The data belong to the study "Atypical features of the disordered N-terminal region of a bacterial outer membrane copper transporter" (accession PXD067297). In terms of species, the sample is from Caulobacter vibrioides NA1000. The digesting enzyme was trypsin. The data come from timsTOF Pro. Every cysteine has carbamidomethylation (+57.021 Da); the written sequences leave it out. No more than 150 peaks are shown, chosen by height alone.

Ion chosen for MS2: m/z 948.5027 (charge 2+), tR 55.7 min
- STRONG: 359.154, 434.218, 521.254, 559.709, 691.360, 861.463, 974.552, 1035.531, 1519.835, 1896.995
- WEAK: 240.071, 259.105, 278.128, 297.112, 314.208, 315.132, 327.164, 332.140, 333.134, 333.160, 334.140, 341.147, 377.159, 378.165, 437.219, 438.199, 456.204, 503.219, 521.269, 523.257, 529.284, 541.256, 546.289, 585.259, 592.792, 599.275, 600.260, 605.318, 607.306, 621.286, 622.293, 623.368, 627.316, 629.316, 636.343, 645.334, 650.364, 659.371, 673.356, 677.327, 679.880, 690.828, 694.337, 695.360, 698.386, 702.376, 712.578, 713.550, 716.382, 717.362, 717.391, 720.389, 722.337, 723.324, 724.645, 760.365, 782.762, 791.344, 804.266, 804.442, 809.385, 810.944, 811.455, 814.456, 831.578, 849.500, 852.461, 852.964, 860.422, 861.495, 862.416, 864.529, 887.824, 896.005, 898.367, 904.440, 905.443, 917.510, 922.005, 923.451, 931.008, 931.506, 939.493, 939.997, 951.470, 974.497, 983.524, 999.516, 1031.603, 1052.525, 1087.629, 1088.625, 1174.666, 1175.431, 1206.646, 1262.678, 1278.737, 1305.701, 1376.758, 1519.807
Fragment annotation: 434.218 -> y4; 521.254 -> y5; 691.360 -> y7; 804.442 -> y8; 861.463 -> y9; 974.552 -> y10; 1087.629 -> y11; 1174.666 -> y12; 1519.835 -> y15; 810.944 -> y16(2+); 621.286 -> b6; 722.337 -> b7; 1035.531 -> b10; 673.356 -> y7-H2O; 852.461 -> y17-H2O(2+); 852.964 -> y17-NH3(2+); 359.154 -> b4-H2O; 456.204 -> b5-H2O; 791.344 -> b8-H2O; 904.440 -> b9-H2O; 694.337 -> a7; 939.493 -> precursor-H2O(2+); 314.208 -> int SLL; 546.289 -> int PFTSL; 659.371 -> int PFTSLL; 905.443 -> b9-H2O isotope; 1088.625 -> y11 isotope
Top hit: SSTTPFTSLLGLGISTDAK
Certainty: almost certain
Elemental formula: C83H138N20O30; Calculated monoisotopic mass: 1894.9888 Da; Backbone bonds with an ion: 11 of 18; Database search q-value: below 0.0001; Observed mass: 1894.991 Da; Order not fixed by the main ion series: S1-T3, P5-F6, G13-I14, T16-K19